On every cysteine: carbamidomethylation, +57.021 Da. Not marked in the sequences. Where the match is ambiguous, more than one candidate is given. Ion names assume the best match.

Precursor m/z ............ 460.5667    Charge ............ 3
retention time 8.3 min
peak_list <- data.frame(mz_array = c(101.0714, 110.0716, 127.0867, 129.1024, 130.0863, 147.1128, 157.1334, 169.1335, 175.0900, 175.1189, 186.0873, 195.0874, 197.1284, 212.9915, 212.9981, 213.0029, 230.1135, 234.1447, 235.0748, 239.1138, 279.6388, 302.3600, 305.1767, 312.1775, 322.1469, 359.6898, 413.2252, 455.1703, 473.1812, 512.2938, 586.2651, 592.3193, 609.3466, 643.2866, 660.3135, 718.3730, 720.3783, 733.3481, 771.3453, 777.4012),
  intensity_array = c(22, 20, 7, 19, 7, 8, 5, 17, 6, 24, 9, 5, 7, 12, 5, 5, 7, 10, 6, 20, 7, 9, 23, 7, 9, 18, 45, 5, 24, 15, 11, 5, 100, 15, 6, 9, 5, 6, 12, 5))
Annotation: {"609.3466": "y5", "413.2252": "y3", "175.1189": "y1", "473.1812": "b4", "305.1767": "y5^2", "101.0714": "imm(Q)", "110.0716": "imm(H)", "239.1138": "b2", "169.1335": "internal-PV-28", "643.2866": "b6", "512.2938": "y4", "771.3453": "b7", "586.2651": "b5", "186.0873": "internal-GQ", "322.1469": "b6^2", "312.1775": "y2", "197.1284": "internal-PV", "235.0748": "internal-SM(ox)", "720.3783": "y6-17", "592.3193": "y5-17", "777.4012": "y7-17", "455.1703": "b4-18"}
Peptide call: THSM(ox)LGQPVTHR
Est. probability: 99%
Lower-ranked matches: n/a
Mods: oxidation on M4 | Error: +0.5 ppm | Cleavages seen: 9 of 11 | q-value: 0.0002 | Precursor neutral mass: 1378.678 Da | Order taken from the database: T1-H2, S3-M4

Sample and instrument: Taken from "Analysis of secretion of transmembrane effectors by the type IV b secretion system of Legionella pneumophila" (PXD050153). The material is from Legionella pneumophila. The proteins were cleaved with trypsin. The measurements used Q Exactive as the mass spectrometer and HCD for fragmentation.